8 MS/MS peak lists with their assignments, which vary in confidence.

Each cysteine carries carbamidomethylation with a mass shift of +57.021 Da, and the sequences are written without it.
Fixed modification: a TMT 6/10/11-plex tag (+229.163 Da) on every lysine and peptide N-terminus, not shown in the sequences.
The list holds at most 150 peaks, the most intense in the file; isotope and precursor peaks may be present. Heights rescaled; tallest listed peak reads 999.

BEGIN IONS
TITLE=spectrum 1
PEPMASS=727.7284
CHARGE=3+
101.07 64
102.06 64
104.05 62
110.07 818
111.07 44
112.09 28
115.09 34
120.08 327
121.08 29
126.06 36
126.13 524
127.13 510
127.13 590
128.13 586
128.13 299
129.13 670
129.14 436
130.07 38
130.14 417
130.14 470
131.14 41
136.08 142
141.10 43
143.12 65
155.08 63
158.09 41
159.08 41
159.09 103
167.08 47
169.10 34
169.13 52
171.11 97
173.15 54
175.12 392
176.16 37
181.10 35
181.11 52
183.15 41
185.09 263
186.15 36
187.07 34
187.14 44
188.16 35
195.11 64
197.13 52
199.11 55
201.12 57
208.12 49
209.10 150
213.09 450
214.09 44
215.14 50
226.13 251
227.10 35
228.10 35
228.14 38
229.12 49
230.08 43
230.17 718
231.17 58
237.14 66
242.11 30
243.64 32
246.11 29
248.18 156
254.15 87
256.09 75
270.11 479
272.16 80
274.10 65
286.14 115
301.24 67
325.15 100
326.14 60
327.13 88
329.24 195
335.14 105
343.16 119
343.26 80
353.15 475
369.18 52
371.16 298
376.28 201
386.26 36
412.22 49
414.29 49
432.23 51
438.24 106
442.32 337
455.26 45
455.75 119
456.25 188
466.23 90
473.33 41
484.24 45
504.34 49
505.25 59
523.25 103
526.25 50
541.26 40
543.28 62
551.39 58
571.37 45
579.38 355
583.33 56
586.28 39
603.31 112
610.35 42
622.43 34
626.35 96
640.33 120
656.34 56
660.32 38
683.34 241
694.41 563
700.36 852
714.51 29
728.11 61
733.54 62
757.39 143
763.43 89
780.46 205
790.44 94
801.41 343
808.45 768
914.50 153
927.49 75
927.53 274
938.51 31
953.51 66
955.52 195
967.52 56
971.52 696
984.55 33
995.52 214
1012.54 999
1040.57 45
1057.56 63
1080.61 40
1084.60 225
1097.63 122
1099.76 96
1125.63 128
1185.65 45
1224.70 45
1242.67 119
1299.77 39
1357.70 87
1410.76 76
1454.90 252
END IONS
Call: unknown

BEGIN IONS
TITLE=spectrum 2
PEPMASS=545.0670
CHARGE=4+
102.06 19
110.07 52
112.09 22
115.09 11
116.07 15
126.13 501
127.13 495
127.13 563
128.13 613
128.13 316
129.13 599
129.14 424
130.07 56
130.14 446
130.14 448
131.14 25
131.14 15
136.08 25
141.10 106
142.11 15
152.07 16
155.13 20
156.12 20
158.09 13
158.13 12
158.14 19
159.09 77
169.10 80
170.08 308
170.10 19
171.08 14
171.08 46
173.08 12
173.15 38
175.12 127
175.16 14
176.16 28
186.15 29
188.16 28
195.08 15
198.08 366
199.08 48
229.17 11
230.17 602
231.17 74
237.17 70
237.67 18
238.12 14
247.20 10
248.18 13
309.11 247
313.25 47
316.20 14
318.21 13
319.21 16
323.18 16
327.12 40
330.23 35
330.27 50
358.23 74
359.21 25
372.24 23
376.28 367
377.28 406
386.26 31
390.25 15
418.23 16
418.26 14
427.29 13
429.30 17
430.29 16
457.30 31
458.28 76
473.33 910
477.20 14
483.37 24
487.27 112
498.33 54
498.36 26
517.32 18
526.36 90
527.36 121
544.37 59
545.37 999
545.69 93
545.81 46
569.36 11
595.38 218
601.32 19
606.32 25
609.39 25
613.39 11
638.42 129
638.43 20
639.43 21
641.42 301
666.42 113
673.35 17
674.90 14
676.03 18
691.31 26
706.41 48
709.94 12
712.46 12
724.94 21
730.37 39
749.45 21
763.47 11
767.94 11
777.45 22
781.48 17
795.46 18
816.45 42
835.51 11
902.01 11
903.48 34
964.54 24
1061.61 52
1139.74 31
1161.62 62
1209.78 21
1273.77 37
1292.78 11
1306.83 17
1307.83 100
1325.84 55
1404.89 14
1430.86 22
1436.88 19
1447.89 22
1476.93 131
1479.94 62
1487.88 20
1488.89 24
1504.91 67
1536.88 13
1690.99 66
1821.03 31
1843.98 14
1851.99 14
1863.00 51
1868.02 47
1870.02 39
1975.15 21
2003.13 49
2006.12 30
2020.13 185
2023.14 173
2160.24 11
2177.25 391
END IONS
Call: QEWGPGQKKFER - tentative
Peak assignments: 175.12 [y1] | 1447.89 [y8] | 1504.91 [y9] | 1690.99 [y10] | 358.23 [b1] | 487.27 [b2] | 673.35 [b3] | 730.37 [b4] | 2003.13 [b11] | 158.09 [y1-NH3] | 1430.86 [y8-NH3] | 1487.88 [y9-NH3] | 902.01 [y11-NH3^2] | 330.23 [a1] | 1975.15 [a11] | 2177.25 [prec] | 102.06 [imm E] | 112.09 [imm R-NH3] | 159.09 [imm W] | 230.17 [intact tag] | 126.13 [tag reporter] | 127.13 [tag reporter] | 127.13 [tag reporter] | 128.13 [tag reporter] | 128.13 [tag reporter] | 129.13 [tag reporter] | 129.14 [tag reporter] | 130.14 [tag reporter] | 130.14 [tag reporter] | 131.14 [tag reporter] | 131.14 [tag reporter] | 231.17 [intact tag iso1] | 1488.89 [y9-NH3 iso1]

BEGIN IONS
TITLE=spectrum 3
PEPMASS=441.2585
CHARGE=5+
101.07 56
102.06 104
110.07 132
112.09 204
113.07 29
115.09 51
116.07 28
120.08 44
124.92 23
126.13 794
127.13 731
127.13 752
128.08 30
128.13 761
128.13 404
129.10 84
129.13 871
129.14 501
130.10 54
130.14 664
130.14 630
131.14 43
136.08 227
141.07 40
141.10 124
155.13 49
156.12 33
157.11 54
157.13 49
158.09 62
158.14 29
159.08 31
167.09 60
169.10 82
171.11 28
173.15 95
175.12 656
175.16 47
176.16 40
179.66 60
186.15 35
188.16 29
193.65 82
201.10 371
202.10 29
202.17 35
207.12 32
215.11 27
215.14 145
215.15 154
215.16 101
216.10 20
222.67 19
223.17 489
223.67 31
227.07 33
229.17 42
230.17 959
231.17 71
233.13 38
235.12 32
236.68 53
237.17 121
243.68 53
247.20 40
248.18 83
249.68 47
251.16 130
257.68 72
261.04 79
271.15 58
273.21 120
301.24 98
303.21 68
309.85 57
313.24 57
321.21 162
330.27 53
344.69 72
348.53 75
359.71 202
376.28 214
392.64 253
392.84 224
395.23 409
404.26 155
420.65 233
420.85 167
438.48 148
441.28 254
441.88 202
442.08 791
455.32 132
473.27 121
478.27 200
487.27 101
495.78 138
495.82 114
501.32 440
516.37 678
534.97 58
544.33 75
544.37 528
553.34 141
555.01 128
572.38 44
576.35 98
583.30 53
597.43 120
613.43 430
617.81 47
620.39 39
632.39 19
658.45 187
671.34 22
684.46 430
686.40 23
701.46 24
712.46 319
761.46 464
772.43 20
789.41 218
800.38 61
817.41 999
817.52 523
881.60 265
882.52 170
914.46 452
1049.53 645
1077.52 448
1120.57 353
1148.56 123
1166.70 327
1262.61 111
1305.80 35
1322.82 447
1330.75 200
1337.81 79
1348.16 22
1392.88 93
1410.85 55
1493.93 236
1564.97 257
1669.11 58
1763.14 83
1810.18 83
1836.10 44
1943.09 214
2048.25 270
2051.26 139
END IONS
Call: no confident match

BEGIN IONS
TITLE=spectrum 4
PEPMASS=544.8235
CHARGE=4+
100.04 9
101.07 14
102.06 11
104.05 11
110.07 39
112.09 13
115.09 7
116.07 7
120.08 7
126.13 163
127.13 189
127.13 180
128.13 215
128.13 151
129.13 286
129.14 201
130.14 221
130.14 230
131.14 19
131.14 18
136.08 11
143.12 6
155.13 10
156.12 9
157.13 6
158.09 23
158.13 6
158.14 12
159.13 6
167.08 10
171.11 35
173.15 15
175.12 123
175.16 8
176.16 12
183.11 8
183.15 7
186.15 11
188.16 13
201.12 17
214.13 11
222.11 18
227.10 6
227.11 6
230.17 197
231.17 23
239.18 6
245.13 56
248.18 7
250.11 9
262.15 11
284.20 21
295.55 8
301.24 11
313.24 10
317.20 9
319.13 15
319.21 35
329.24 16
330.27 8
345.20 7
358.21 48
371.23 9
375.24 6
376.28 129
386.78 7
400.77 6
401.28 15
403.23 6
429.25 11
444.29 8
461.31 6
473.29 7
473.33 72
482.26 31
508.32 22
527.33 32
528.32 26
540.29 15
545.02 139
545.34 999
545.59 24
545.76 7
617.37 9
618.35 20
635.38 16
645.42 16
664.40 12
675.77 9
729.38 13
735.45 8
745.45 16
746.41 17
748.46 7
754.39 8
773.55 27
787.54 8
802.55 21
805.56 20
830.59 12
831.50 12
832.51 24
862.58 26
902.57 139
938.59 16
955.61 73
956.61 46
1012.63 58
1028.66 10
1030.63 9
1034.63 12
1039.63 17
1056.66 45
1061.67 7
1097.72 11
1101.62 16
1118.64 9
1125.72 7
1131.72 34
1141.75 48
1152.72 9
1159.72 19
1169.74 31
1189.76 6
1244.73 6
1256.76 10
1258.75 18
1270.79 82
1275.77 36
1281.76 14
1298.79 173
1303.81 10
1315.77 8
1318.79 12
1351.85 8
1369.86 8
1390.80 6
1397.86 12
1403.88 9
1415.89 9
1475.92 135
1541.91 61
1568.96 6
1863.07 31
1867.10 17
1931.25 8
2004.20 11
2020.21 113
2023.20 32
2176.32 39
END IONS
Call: not identified

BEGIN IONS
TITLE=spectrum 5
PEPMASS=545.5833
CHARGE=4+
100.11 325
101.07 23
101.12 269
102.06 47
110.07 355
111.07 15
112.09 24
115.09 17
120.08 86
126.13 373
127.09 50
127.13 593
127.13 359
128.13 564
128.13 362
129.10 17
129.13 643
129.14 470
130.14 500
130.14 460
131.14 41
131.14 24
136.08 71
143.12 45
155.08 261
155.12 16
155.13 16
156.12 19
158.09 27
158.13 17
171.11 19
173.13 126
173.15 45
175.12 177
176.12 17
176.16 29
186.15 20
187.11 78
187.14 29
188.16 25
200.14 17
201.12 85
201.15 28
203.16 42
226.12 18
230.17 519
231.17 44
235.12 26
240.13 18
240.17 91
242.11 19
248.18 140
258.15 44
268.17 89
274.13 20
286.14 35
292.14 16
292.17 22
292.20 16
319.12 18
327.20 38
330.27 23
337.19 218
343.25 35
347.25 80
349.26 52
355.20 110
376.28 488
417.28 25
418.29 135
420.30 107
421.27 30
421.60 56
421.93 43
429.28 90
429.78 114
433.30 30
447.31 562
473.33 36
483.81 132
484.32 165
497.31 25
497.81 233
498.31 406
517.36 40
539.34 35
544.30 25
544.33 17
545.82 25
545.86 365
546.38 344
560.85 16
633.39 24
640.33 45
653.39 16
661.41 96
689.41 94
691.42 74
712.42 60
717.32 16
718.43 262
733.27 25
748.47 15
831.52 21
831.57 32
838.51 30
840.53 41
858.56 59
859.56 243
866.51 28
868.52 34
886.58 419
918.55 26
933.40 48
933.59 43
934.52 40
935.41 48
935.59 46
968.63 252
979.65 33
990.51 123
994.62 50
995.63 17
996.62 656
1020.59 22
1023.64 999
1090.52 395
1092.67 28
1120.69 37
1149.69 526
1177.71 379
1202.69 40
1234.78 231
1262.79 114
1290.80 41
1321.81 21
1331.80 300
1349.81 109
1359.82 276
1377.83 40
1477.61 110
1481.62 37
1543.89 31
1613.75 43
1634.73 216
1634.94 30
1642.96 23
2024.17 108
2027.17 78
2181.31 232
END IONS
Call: unassigned

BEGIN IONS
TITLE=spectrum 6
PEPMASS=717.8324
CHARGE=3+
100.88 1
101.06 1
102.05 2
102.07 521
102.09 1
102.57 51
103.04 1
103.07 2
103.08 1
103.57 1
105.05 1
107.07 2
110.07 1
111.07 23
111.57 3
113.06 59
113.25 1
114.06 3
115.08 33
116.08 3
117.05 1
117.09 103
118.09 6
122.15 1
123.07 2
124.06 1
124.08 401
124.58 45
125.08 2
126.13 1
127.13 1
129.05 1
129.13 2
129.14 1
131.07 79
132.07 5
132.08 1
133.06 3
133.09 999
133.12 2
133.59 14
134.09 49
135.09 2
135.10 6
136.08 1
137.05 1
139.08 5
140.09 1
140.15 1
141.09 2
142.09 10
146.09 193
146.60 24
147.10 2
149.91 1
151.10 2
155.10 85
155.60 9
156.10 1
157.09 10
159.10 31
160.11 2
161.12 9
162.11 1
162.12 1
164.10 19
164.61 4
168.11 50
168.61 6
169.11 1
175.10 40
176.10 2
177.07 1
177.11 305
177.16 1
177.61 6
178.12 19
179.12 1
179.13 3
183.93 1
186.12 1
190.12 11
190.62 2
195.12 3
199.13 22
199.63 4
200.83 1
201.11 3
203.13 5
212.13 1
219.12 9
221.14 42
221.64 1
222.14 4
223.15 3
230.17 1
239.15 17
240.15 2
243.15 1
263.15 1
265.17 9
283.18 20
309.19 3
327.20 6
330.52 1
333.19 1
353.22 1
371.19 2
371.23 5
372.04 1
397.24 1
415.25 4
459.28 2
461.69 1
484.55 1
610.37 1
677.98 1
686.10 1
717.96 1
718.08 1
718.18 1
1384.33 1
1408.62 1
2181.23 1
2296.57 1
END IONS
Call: not identified

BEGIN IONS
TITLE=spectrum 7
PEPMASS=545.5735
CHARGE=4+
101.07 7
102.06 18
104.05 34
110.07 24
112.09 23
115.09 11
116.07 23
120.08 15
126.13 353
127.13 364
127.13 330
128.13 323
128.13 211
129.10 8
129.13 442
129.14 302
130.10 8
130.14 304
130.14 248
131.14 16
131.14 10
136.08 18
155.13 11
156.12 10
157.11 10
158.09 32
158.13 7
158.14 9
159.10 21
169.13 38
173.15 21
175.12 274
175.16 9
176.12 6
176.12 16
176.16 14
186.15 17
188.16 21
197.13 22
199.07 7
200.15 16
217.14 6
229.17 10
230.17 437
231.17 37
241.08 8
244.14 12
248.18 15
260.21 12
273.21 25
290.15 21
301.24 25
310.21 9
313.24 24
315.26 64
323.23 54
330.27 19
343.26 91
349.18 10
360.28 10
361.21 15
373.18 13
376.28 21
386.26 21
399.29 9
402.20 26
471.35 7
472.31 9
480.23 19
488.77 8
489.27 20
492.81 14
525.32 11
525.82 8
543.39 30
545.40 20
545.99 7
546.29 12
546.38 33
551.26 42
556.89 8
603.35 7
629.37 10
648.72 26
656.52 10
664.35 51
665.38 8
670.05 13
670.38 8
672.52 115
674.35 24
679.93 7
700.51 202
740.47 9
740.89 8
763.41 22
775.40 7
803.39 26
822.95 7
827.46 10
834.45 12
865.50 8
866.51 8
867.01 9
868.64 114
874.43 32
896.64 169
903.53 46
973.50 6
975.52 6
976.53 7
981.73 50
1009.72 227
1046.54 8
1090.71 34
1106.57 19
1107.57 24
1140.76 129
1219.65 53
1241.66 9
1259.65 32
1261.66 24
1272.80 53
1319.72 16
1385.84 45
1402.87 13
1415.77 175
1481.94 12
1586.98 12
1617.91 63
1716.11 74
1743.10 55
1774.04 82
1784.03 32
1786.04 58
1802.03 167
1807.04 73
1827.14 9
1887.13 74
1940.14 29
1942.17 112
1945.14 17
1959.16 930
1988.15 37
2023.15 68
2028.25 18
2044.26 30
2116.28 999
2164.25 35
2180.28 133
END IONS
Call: IKPVLMMNKM[+15.9949]DR - leaning; IKPVLMM[+15.9949]NKMDR - doubtful
The fragments leave the site open.
Peak assignments under the best match: 175.12 [y1] | 290.15 [y2] | 343.26 [b1] | 700.51 [b2] | 399.29 [b3^2] | 896.64 [b4] | 1009.72 [b5] | 1140.76 [b6] | 1385.84 [b8] | 1743.10 [b9] | 157.11 [y1-H2O] | 158.09 [y1-NH3] | 373.18 [y3-CH4SO] | 975.52 [y6-CH4SO] | 1106.57 [y7-CH4SO] | 1219.65 [y8-CH4SO] | 1415.77 [y10-CH4SO] | 1988.15 [b11-NH3] | 315.26 [a1] | 672.52 [a2] | 868.64 [a4] | 981.73 [a5] | 310.21 [internal-PVL] | 603.35 [internal-MNK] | 104.05 [imm M] | 112.09 [imm R-NH3] | 230.17 [intact tag] | 126.13 [tag reporter] | 127.13 [tag reporter] | 127.13 [tag reporter] | 128.13 [tag reporter] | 128.13 [tag reporter] | 129.13 [tag reporter] | 129.14 [tag reporter] | 130.14 [tag reporter] | 130.14 [tag reporter] | 131.14 [tag reporter] | 131.14 [tag reporter] | 176.12 [y1 iso1] | 231.17 [intact tag iso1] | 976.53 [y6-CH4SO iso1] | 1107.57 [y7-CH4SO iso1]

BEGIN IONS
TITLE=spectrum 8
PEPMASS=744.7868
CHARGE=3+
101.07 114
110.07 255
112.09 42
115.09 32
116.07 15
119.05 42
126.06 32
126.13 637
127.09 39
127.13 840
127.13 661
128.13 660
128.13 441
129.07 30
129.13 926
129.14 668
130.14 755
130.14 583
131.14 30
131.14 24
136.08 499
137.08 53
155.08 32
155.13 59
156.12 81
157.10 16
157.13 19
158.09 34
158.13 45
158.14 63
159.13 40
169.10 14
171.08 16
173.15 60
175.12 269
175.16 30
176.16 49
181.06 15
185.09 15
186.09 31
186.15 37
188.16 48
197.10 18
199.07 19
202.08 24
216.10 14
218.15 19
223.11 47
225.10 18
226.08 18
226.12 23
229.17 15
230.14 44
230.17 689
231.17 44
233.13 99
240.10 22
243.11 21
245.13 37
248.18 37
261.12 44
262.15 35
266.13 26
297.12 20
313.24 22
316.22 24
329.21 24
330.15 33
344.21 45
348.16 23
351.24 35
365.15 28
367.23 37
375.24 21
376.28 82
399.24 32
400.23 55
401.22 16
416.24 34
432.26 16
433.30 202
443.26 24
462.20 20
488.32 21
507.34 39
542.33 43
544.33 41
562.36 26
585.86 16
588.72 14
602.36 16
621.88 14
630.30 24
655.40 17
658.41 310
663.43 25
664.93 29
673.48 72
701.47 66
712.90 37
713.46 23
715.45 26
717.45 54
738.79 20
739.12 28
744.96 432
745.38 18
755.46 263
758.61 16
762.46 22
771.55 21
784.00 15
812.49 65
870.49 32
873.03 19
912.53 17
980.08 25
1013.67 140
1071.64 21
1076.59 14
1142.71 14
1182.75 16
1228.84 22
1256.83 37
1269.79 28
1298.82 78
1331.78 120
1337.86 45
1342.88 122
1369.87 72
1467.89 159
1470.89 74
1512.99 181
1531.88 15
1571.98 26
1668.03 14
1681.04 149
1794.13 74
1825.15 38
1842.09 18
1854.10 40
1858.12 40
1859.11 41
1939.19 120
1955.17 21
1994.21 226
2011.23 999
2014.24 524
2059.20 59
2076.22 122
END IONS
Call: NKPTKNM[+15.9949]INIISR - fairly confident
PTMs: oxidation on M7
Matched intensity: 52%
Peak assignments: 175.12 [y1] | 262.15 [y2] | 375.24 [y3] | 488.32 [y4] | 602.36 [y5] | 715.45 [y6] | 1531.88 [y11] | 344.21 [b1] | 701.47 [b2] | 351.24 [b2^2] | 1256.83 [b5] | 873.03 [b9^2] | 1858.12 [b10] | 158.09 [y1-NH3] | 245.13 [y2-NH3] | 912.53 [y8-CH4SO] | 1269.79 [y9-CH4SO] | 1467.89 [y11-CH4SO] | 1825.15 [y12-CH4SO] | 1681.04 [b9-CH4SO] | 1794.13 [b10-CH4SO] | 316.22 [a1] | 673.48 [a2] | 1228.84 [a5] | 738.79 [prec-H2O^3] | 112.09 [imm R-NH3] | 230.17 [intact tag] | 126.13 [tag reporter] | 127.13 [tag reporter] | 127.13 [tag reporter] | 128.13 [tag reporter] | 128.13 [tag reporter] | 129.13 [tag reporter] | 129.14 [tag reporter] | 130.14 [tag reporter] | 130.14 [tag reporter] | 131.14 [tag reporter] | 131.14 [tag reporter] | 231.17 [intact tag iso1] | 739.12 [prec-H2O^3 iso1] | 1859.11 [b10 iso1]

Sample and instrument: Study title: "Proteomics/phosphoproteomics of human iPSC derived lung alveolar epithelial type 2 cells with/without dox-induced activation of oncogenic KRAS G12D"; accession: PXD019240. Source organism: Homo sapiens. The peptides result from digestion with trypsin. MS instrument: Q Exactive HF-X. Fragments with a clear isotope pattern were recalculated as singly charged ions.